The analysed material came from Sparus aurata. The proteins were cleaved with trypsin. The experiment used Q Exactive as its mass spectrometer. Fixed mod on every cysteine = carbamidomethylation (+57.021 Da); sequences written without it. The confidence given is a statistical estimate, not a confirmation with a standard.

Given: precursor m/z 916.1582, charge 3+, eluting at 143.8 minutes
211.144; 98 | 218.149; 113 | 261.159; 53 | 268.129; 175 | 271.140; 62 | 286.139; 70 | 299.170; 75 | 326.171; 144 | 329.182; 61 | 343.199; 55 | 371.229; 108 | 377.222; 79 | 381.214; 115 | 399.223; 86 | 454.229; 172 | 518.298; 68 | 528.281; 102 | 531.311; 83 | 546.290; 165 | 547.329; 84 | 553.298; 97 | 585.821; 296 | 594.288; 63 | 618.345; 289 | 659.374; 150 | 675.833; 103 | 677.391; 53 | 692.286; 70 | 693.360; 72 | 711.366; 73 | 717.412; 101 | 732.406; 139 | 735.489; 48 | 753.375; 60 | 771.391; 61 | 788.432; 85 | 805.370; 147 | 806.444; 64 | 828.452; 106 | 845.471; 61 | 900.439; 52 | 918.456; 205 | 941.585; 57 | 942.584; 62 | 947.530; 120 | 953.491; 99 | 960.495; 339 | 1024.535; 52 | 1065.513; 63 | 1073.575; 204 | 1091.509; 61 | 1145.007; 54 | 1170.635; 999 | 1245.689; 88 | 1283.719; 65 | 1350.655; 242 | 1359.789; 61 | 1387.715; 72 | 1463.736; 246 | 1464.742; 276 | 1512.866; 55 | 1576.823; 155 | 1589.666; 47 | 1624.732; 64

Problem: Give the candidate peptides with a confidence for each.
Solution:
1. SPTLFIFGEKDDIIPLDQVSALEAK, confident

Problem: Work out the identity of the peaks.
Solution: y2 = 218.149, y5 = 531.311, y6 = 618.345, y7 = 717.412, y8 = 845.471, y9 = 960.495, y10 = 1073.575, y11 = 1170.635, y11 2+ = 585.821, y12 = 1283.719, b3 = 286.139, b4 = 399.223, b5 = 546.290, b6 = 659.374, b7 = 806.444, b12 = 1350.655, b12 2+ = 675.833, b13 = 1463.736, b14 = 1576.823, y3-H2O = 329.182, b3-H2O = 268.129, b4-H2O = 381.214, b5-H2O = 528.281, b7-H2O = 788.432, a4 = 371.229, a5 = 518.298, IP internal = 211.144, LF internal = 261.159, PLD internal = 326.171, PLDQ internal = 454.229, PLDQV internal = 553.298, b13 iso1 = 1464.742

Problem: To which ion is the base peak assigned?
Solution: The peak at m/z 1170.635 is assigned to y11, which represents the last 11 residues (PLDQVSALEAK), charge 1+.

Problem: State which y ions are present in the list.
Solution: y2, y5, y6, y7, y8, y9, y10, y11 and y12.

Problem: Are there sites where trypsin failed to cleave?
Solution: n = 1; after K10.

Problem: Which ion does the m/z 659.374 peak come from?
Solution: You are looking at b6 at m/z 659.374, which corresponds to the first 6 residues (SPTLFI), charge 1+.